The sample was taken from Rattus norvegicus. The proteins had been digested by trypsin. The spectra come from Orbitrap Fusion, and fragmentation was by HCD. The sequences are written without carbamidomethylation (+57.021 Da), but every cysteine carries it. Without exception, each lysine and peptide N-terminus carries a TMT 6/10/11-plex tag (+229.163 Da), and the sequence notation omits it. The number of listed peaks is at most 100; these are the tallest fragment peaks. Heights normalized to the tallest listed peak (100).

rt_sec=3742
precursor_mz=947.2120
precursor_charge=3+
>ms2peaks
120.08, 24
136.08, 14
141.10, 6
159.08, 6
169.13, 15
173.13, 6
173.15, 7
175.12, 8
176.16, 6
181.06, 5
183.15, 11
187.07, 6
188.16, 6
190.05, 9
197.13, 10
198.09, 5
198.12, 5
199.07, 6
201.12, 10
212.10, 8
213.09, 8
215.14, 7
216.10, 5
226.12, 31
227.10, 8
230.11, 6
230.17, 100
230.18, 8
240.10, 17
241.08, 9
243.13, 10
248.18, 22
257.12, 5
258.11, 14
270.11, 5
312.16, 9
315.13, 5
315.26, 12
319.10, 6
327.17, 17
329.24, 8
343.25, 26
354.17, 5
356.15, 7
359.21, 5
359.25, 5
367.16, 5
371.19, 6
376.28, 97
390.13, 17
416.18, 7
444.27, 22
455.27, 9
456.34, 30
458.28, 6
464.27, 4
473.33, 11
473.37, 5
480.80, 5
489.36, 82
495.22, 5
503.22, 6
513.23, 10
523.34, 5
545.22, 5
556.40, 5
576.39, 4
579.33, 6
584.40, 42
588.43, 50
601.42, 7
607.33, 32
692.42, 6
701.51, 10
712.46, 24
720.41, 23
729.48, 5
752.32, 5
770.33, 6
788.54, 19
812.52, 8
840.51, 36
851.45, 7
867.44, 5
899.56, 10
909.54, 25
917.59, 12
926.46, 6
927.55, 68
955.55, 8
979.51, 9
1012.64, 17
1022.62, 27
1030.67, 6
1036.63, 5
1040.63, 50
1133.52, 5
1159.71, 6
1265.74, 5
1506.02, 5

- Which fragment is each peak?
  159.08 [int TG], 173.13 [int SL-CO], 187.07 [int GE], 198.09 [int QS-H2O], 198.12 [int PQ-CO], 201.12 [int SL], 212.10 [int QT-H2O], 215.14 [int EL-CO], 216.10 [int QS], 226.12 [int PQ], 230.11 [int QT], 230.17 [cleaved tag], 240.10 [int EQ-H2O], 243.13 [int EL], 257.12 [int QQ], 258.11 [int EQ], 315.13 [int GEQ], 315.26 [a1], 327.17 [int PQT], 343.25 [b1], 359.25 [y1-NH3], 371.19 [int QEL], 376.28 [y1], 416.18 [int QTGE], 456.34 [b2], 489.36 [y2], 513.23 [int PQTGE], 556.40 [a3], 584.40 [b3], 588.43 [y3], 701.51 [y4], 712.46 [b4], 788.54 [y5], 812.52 [a5], 840.51 [b5], 899.56 [a6], 909.54 [b6-H2O], 917.59 [y6], 927.55 [b6], 1012.64 [a7], 1022.62 [b7-H2O], 1030.67 [y7], 1040.63 [b7], 1159.71 [y8], 1265.74 [b9]

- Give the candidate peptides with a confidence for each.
  LLQQQSLPQTGEQELESLVLK - 99%

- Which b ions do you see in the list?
  b1, b2, b3, b4, b5, b6, b7 and b9.

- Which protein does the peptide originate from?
  Phosphatidylinositol 3,4,5-trisphosphate 5-phosphatase 2 (Inppl1, Q9WVR3), residues 247 to 267.

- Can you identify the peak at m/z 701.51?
  m/z: 701.51 | Ion: y4 | Description: the last 4 residues (LVLK), charge 1+